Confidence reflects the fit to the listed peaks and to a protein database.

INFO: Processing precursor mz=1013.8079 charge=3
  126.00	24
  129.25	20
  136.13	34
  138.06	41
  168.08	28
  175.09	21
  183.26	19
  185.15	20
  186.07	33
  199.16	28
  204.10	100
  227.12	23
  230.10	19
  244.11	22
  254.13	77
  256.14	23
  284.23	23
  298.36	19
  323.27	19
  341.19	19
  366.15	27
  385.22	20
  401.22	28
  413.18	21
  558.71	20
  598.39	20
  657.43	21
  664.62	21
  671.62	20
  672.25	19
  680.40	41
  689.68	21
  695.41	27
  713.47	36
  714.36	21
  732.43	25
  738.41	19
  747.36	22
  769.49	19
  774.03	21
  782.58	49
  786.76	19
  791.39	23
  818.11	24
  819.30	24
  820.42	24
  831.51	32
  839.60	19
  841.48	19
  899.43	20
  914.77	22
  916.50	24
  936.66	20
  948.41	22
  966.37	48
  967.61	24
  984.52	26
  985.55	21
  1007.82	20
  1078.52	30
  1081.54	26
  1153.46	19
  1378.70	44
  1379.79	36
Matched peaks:
| m/z | ion |
|---|---|
| 175.09 | y1+ |
| 401.22 | y3+ |
| 695.41 | y5+ |
| 966.37 | y8+ |
| 1081.54 | y9+ |
| 1378.70 | y12+ |
| 254.13 | b2+ |
| 341.19 | b3+ |
| 791.39 | y6-NH3+ |
| 323.27 | b3-H2O+ |
| 732.43 | b7-H2O+ |
| 899.43 | b8-H2O+ |
| 916.50 | b9-H3PO4+ |
| 558.71 | b11-H3PO4++ |
| 713.47 | b13-H2O++ |
| 747.36 | b14-H3PO4++ |
| 782.58 | b15-H3PO4++ or b22+++ |
| 1007.82 | precursor-H2O+++ |
| 1379.79 | y12+ 13C |
Sequences that fit: {"RPSGSQHS[Phospho]PSLQTFAPEADGTIFFPER": "40%", "RPSGS[Phospho]QHSPSLQTFAPEADGTIFFPER": "35%", "RPS[Phospho]GSQHSPSLQTFAPEADGTIFFPER": "20%", "RPSGSQHSPS[Phospho]LQTFAPEADGTIFFPER": "5%"}
The fragments leave the site open.
From protein: Rho GTPase-activating protein 39 (ARHGAP39, Q9C0H5)
Taxon: Homo sapiens
Neutral mass: 3038.402 Da

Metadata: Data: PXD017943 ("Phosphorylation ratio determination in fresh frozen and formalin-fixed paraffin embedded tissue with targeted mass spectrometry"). Sampled organism(s): Homo sapiens. The sample: material: fresh frozen brain tissue; clinical group: normal brain. The experiment used Orbitrap Fusion Lumos as its mass spectrometer. Fragment masses are of low resolution, good to about 0.5 m/z.